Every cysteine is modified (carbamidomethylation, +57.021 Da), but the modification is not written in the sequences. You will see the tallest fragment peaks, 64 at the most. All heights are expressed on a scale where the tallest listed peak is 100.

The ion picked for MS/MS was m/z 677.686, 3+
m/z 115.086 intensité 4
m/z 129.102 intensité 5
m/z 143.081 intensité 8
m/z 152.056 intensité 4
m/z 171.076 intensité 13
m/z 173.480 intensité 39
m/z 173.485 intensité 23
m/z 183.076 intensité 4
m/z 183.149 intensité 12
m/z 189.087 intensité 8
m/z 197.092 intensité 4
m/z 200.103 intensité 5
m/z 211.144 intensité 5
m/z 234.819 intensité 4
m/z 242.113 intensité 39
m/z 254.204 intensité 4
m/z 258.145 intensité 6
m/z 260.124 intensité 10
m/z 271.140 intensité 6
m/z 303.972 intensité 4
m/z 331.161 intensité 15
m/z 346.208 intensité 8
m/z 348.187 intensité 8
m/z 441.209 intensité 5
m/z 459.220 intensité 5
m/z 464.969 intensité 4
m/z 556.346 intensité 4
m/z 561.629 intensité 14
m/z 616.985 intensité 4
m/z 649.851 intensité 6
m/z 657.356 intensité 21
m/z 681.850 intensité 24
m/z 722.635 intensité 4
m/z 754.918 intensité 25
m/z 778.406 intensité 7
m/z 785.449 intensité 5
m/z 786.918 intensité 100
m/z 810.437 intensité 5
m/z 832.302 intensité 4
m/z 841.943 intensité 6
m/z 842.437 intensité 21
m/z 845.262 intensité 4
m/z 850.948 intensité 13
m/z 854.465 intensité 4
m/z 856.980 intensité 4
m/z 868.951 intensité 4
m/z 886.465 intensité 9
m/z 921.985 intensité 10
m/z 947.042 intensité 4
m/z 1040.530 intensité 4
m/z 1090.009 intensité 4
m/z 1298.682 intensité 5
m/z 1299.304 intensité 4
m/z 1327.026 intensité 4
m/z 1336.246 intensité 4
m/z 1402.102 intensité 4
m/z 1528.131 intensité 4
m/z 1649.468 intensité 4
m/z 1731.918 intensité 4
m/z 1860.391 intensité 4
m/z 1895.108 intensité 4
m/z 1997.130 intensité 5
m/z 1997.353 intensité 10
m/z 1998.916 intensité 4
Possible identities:
- STAAQPISTM(+15.99)ELKPDVAQK, good
Mods: oxidation on M10
Matched intensity: 65%
Backbone bonds with an ion: 8 of 18
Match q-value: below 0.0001
Protein match: phosphoserine phosphatase (CHLRE_04g217955v5, A0A2K3DTK0)
Location: 3-21
Species: Chlamydomonas reinhardtii
Measured neutral mass: 2030.036 Da
Residues whose order the peaks leave open: S1-T2, P6-I7, S8-L12, P14-V16, A17-K19
Ions assigned:
115.086: int. AA-CO
129.102: y1-H2O
143.081: int. AA
171.076: b2-H2O
183.149: int. PI-CO
189.087: b2
200.103: int. AQ
211.144: int. PI
242.113: b3-H2O
258.145: y2-NH3
260.124: b3
271.140: int. AAQ
331.161: b4
346.208: y3
441.209: b5-H2O
459.220: b5
649.851: y12-CH4SO++
657.356: y6
681.850: y12++
754.918: y14-CH4SO++
778.406: y14-NH3++
785.449: y7
786.918: y14++
841.943: y15-H2O++
842.437: y15-NH3++
850.948: y15++
854.465: y16-CH4SO++
886.465: y16++
921.985: y17++

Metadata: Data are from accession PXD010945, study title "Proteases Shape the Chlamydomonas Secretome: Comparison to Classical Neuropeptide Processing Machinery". Sample from Chlamydomonas reinhardtii. Peptides were generated by digestion with trypsin. These are HCD spectra acquired on Orbitrap Fusion.